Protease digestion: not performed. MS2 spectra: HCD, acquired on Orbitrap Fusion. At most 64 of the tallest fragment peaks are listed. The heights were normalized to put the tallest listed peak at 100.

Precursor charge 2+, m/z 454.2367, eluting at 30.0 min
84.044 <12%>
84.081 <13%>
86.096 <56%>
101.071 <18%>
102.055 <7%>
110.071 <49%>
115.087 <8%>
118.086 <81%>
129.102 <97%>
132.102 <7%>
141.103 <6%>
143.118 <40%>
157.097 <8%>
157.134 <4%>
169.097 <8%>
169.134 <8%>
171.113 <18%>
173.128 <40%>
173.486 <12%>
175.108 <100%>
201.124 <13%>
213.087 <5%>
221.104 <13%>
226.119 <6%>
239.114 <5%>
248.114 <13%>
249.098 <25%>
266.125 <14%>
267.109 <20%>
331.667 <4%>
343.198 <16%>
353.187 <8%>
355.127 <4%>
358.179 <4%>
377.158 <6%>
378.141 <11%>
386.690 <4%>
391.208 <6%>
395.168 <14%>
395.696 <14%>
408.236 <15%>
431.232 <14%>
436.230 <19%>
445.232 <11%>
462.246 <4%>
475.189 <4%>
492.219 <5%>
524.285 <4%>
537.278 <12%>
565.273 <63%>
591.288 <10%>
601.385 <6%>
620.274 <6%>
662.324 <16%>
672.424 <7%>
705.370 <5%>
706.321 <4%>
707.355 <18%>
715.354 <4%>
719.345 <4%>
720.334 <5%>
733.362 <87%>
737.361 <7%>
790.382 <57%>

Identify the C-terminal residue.
V, that is, valine.

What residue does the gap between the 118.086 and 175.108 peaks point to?
Spacing 57.022 -> glycine (G), residue mass 57.021.

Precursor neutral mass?
Subtract 1.00728 from the m/z and multiply the result by 2: 906.459 Da.

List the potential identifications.
1) GLQHEPAGV 99%

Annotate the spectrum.
y2+ at 175.108, b7+ at 733.362, y1+ at 118.086, b5+ at 565.273, b8+ at 790.382, immonium L/I at 86.096, immonium H at 110.071, a2+ at 143.118, HE-H2O internal at 249.098, HE internal at 267.109, b4+ at 436.230, immonium Q at 101.071, b2+ at 171.113, y4+ at 343.198, b6+ at 662.324, a4+ at 408.236, b8++ at 395.696, QH internal at 266.125, QHE internal at 395.168, a5+ at 537.278, immonium E-H2O at 84.044, precursor-H2O++ at 445.232, y6-H2O+ at 591.288, PA internal at 169.097, y2-H2O+ at 157.097, y7+ at 737.361, immonium E at 102.055, QHE-H2O internal at 377.158, PA-CO internal at 141.103, PAG internal at 226.119, HE-CO internal at 239.114, a7+ at 705.370, QHEP internal at 492.219, y7-NH3+ at 720.334, b7-H2O+ at 715.354, y7-H2O+ at 719.345, b8-H2O++ at 386.690, b7-H2O++ at 358.179, b6++ at 331.667

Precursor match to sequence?
m/z (calc) = 454.2352; error = +3.2 ppm.